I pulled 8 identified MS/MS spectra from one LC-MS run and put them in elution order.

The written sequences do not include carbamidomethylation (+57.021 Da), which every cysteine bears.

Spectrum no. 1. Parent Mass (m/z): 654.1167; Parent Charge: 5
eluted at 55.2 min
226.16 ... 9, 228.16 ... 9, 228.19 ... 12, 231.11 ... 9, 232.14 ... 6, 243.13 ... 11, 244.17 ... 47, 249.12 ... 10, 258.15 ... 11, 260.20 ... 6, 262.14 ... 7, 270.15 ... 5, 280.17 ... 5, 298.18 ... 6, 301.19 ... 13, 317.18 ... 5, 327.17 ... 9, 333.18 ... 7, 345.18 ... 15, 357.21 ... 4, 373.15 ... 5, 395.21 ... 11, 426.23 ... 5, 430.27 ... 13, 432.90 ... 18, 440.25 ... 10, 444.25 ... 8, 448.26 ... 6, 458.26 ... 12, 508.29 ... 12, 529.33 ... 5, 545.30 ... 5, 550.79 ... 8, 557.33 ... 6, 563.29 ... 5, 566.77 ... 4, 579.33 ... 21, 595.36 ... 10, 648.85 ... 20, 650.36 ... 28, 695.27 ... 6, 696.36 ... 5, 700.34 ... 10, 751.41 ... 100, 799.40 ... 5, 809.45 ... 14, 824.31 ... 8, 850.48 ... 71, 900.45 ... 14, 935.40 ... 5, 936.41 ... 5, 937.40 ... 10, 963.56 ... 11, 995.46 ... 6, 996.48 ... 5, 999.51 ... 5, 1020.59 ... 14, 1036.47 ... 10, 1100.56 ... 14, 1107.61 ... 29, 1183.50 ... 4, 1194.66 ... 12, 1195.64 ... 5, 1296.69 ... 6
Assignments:
  243.13 b2
  301.19 y3
  432.90 y12^3+
  448.26 y4
  550.79 y10^2+
  563.29 y5
  648.85 y12^2+
  700.34 y6
  799.40 y7
  900.45 y8
  935.40 b8
  936.41 b17^2+
  999.51 y9
  1100.56 y10
  1296.69 y12
Interpretation: LESEETM[Oxidation]VLEAHDAQGDVPVTVTVHDFPGK (confidence 0.90)
Neutral mass: 3265.547 Da
Likely co-fragmented peptide: LSSGLVTAALYGR, charge 2, m/z 654.37; its peaks: y2 232.14, b4 345.18, y3 395.21, b5 458.26, b6 557.33, y5 579.33, y6 650.36, y7 751.41, y8 850.48, y9 963.56, y10 1020.59, y11 1107.61

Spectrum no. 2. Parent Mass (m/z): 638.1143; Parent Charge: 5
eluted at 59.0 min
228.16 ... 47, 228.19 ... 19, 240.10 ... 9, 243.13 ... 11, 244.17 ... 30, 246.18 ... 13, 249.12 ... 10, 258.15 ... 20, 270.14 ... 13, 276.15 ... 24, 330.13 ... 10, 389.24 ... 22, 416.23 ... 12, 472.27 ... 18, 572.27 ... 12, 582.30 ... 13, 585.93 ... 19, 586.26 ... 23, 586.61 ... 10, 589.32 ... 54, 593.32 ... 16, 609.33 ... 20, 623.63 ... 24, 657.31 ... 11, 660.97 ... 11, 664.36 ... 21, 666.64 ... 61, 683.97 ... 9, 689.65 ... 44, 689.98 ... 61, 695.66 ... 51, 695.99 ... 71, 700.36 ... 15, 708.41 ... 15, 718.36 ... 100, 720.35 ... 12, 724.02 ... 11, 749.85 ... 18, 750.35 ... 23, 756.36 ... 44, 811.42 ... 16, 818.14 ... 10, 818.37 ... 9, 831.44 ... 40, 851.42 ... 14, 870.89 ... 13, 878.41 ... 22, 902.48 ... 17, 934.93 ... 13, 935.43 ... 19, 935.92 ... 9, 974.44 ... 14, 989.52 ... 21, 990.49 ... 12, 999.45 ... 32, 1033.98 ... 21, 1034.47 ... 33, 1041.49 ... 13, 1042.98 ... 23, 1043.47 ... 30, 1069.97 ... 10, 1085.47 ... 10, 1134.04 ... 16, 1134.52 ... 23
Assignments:
  243.13 EL internal
  258.15 b2
  276.15 y2
  330.13 EAE internal
  389.24 y3
  416.23 y7^2+
  585.93 b15^3+
  589.32 y5
  623.63 b16^3+
  666.64 b17^3+
  695.66 b18^3+
  695.99 b18^3+ iso1
  700.36 y6-H2O
  718.36 y6
  749.85 b13^2+
  750.35 b13^2+ iso1
  831.44 y7
  878.41 b15^2+
  902.48 y8
  934.93 b16^2+
  935.43 b16^2+ iso1
  989.52 y9
  999.45 b17^2+
  1033.98 b18-H2O^2+
  1034.47 b18-NH3^2+
  1042.98 b18^2+
  1134.04 b20-H2O^2+
  1134.52 b20-NH3^2+
Interpretation: KEEEGSANRRPEDQELESLSAIEAELEK (confidence 0.90)
Neutral mass: 3185.535 Da

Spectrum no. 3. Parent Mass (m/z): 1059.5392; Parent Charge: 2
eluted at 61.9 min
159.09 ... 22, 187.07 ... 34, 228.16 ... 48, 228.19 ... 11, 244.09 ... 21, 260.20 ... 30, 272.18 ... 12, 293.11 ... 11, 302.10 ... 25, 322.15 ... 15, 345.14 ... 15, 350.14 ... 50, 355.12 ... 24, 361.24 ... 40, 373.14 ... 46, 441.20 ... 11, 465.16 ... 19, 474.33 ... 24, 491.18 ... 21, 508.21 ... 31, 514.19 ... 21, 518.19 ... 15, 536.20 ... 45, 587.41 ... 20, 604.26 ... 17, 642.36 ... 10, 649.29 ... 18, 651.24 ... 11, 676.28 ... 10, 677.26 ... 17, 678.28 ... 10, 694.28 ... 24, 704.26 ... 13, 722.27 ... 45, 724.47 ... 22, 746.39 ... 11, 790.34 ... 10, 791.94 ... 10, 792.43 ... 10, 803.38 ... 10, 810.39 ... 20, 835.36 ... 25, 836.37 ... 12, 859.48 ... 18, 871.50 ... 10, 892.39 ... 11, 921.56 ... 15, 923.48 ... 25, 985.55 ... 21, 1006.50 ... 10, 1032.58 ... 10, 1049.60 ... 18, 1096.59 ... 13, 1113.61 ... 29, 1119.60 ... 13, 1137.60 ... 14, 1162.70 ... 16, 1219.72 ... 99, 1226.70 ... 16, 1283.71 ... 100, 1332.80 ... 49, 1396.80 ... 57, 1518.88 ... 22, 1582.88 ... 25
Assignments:
  159.09 Imm-W
  187.07 b2
  244.09 b3
  260.20 y2
  293.11 EY internal
  302.10 DGE internal
  345.14 a4
  355.12 b4-H2O
  361.24 y3
  373.14 b4
  465.16 DGEY internal
  474.33 y4
  508.21 a5
  518.19 b5-H2O
  536.20 b5
  587.41 y5
  642.36 y11^2+
  694.28 a6
  704.26 b6-H2O
  722.27 b6
  724.47 y6
  791.94 y13^2+
  835.36 b7
  871.50 y7
  892.39 b8
  985.55 y8
  1049.60 y9-CH4SO
  1096.59 y9-NH3
  1113.61 y9
  1162.70 y10-CH4SO
  1219.72 y11-CH4SO
  1226.70 y10
  1283.71 y11
  1332.80 y12-CH4SO
  1396.80 y12
  1518.88 y13-CH4SO
  1582.88 y13
Interpretation: ADGEYWLGLQNM[Oxidation]HLLTLK (confidence 0.99)
Neutral mass: 2117.064 Da

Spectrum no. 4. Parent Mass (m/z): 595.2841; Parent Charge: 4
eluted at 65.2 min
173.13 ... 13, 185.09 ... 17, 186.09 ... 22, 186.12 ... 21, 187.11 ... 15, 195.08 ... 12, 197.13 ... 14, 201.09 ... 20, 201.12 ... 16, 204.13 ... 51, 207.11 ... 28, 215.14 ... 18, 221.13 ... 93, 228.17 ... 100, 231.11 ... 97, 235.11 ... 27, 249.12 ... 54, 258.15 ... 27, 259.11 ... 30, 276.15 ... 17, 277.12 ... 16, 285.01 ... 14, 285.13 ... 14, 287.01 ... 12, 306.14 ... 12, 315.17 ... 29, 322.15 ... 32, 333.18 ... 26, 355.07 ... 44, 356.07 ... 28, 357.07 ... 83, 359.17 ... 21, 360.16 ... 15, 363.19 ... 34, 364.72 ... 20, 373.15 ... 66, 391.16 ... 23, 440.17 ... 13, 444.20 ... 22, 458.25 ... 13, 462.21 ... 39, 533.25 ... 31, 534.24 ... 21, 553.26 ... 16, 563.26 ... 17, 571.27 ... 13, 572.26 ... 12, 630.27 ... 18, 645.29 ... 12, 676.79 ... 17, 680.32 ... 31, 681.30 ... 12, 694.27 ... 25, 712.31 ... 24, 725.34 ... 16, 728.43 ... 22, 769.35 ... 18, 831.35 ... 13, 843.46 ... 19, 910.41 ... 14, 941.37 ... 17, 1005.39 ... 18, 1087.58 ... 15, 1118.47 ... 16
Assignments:
  259.11 y4-NH3^2+
  322.15 y2
  440.17 b4-H2O
  534.24 y4
  553.26 b5-H2O
  571.27 b5
  630.27 y5-CH4SO
  676.79 y11^2+
  694.27 y5
  712.31 y12^2+
  725.34 b7-H2O
  1005.39 y8
  1118.47 y9
Interpretation: EEAQLATVLAYALSSHCPDM[Oxidation]R (confidence 0.90)
Neutral mass: 2377.107 Da

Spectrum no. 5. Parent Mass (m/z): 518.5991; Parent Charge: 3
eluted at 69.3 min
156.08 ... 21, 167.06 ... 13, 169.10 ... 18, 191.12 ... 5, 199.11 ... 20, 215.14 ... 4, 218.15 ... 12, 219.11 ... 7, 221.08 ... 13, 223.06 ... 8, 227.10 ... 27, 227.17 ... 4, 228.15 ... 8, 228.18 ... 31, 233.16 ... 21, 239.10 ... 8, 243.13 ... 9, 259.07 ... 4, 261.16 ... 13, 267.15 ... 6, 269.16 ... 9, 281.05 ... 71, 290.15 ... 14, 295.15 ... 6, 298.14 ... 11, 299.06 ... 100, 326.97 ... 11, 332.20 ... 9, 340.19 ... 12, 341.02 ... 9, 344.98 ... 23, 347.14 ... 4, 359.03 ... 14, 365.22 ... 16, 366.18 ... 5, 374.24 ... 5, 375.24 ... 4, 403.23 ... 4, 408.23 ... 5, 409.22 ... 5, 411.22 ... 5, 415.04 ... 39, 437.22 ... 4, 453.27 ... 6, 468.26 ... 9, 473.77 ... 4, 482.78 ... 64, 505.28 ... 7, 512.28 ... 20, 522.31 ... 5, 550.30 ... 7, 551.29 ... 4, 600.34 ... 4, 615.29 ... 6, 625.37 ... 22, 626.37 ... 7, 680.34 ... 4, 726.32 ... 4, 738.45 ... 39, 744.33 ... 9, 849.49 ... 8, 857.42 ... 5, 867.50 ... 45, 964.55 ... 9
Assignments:
  156.08 y1
  233.16 a2
  261.16 b2
  269.16 y2
  332.20 b3
  375.24 a4
  403.23 b4
  468.26 y4
  522.31 a5
  550.30 b5
  551.29 y5-CH4SO
  615.29 y5
  680.34 y6-CH4SO
  726.32 y6-H2O
  744.33 y6
  857.42 y7
Interpretation: LFAAFFLEM[Oxidation]AQLH (confidence 0.90)
Neutral mass: 1552.775 Da

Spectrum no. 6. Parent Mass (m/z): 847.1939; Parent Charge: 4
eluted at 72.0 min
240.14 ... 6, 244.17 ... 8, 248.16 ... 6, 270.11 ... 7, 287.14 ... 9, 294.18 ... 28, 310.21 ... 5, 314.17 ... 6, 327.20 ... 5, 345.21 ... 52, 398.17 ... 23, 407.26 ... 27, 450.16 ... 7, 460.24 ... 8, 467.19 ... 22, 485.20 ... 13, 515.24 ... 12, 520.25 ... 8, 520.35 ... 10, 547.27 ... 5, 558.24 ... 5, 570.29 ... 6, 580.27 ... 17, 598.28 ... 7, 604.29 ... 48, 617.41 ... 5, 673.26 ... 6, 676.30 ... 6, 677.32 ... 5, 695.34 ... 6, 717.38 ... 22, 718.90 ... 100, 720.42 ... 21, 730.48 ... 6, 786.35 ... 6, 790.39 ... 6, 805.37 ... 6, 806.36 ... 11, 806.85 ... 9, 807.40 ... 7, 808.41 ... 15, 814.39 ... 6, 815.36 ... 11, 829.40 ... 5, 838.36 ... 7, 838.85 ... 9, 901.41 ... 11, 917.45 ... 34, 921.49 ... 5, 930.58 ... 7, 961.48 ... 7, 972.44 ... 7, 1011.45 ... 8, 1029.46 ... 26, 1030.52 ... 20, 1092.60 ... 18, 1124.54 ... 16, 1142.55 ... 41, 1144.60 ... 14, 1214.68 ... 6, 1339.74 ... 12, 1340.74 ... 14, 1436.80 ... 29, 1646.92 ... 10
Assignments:
  240.14 b3-H2O
  248.16 y2
  270.11 PDG internal
  294.18 PPV internal
  310.21 PVI internal
  314.17 LAE internal
  327.20 y3-H2O
  345.21 y3
  398.17 PDGQ internal
  407.26 IPPV internal
  460.24 y4
  485.20 PDGQS internal
  520.35 PPVIL internal
  547.27 y5
  598.28 PDGQSL internal
  604.29 y6
  676.30 b7
  717.38 y7
  718.90 y14^2+
  829.40 y8-NH3
  901.41 b9
  917.45 y9
  1011.45 b10-H2O
  1029.46 b10
  1124.54 b11-H2O
  1142.55 b11
  1339.74 y13
  1340.74 y13 iso1
  1436.80 y14
  1646.92 y16
Interpretation: VASVDM[Oxidation]GPQQLPDGQSLPIPPVILAELGSDPTK (confidence 0.90)
Neutral mass: 3384.746 Da

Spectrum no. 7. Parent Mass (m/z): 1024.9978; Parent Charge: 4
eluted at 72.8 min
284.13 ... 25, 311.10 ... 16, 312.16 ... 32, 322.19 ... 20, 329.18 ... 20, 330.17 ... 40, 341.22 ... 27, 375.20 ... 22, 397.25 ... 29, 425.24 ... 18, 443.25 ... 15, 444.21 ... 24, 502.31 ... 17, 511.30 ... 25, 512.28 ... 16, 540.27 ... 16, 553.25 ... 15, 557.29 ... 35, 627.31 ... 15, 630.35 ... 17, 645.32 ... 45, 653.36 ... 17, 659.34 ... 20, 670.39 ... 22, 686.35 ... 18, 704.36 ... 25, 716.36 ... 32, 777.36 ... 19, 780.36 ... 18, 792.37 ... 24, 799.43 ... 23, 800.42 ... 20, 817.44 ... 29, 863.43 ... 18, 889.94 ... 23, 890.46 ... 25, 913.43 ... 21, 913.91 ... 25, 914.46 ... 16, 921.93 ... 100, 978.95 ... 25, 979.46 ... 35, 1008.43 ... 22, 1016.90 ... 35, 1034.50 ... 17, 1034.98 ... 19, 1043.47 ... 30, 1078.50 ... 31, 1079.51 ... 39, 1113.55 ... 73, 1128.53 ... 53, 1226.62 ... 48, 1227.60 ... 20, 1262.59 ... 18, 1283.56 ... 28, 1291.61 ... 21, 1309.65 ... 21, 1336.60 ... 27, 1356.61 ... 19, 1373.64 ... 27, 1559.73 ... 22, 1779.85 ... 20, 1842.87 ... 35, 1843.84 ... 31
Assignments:
  284.13 PGE internal
  311.10 YM[Oxidation] internal
  312.16 b3-H2O
  329.18 TIN internal
  330.17 b3
  341.22 INL internal
  375.20 NLF internal
  397.25 y3
  425.24 b4-H2O
  443.25 b4
  444.21 DTIN internal
  511.30 y4
  540.27 b5-NH3
  557.29 b5
  645.32 PATLFD internal
  653.36 b6-NH3
  670.39 b6
  799.43 b7-H2O
  800.42 b7-NH3
  817.44 b7
  913.43 y15-NH3^2+
  921.93 y15^2+
  978.95 y16^2+
  979.46 y16^2+ iso1
  1078.50 y18^2+
  1113.55 y9
  1226.62 y10
  1373.64 y11
  1559.73 y12
  1842.87 b16
Interpretation: IDTINLFPATLFDAYM[Oxidation]VAQNPGEWM[Oxidation]LSCQNLNHLK (confidence 0.90)
Neutral mass: 4095.962 Da

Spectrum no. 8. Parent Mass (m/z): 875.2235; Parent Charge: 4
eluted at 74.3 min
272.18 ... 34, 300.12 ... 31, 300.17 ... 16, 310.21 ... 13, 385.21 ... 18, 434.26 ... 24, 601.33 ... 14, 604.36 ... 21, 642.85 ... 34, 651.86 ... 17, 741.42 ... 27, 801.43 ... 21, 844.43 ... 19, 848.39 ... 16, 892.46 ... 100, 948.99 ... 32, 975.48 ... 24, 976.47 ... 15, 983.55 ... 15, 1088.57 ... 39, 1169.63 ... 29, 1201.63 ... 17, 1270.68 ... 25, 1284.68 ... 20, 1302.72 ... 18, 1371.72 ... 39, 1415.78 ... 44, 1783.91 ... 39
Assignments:
  272.18 LW-CO internal
  300.12 PDS internal
  300.17 LW internal
  434.26 y4
  601.33 b10^2+
  604.36 y6
  642.85 b11-H2O^2+
  651.86 b11^2+
  741.42 y7
  801.43 b13^2+
  892.46 y16^2+
  948.99 y17^2+
  975.48 b8
  983.55 y9
  1088.57 b9
  1169.63 y10
  1270.68 y11
  1284.68 b11-H2O
  1302.72 b11
  1371.72 y12
  1415.78 b12
  1783.91 y16
Interpretation: VETVDRFQILTLWLPDSLTTWEIHGLSLSK (confidence 0.90)
Neutral mass: 3496.865 Da

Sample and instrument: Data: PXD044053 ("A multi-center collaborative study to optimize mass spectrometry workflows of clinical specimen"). The analysed material came from Homo sapiens. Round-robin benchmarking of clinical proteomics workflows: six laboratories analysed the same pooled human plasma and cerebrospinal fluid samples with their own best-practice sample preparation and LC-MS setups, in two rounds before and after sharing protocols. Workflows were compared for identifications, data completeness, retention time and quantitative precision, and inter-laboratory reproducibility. Enzymatic digestion was performed using trypsin. For these spectra the fragmentation method was HCD.